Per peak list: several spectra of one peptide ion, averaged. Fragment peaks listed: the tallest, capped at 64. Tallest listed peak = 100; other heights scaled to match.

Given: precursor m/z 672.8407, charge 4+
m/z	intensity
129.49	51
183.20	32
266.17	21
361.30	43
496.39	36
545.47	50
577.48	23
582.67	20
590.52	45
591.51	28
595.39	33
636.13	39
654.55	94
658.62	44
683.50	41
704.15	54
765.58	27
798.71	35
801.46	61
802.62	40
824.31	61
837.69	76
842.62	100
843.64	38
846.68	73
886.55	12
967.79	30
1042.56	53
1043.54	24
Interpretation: GMSEHSTAIQHQVESSHSPLALTLK
Probability correct: 90%
Other possibilities: none in contention
Chemical formula: C114H186N34O39S; Calculated monoisotopic mass: 2687.3337 Da; Explained intensity: 60%; Order not fixed by the main ion series: G1-A8, I9-Q10, S15-H17, A21-L22, T23-K25
Fragment annotation: 361.30: y3, 545.47: y5, 658.62: y6, 842.62: y8, 577.48: y11++, 824.31: y15++, 801.46: b8, 1042.56: b10, 590.52: b11++, 654.55: b12++, 704.15: b13++, 967.79: b18++, 886.55: a9, 802.62: b8 isotope, 843.64: y8 isotope, 1043.54: b10 isotope

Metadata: The sample material stems from Zea mays. The fragments were produced by HCD. Fragment m/z values are accurate only to about 0.5.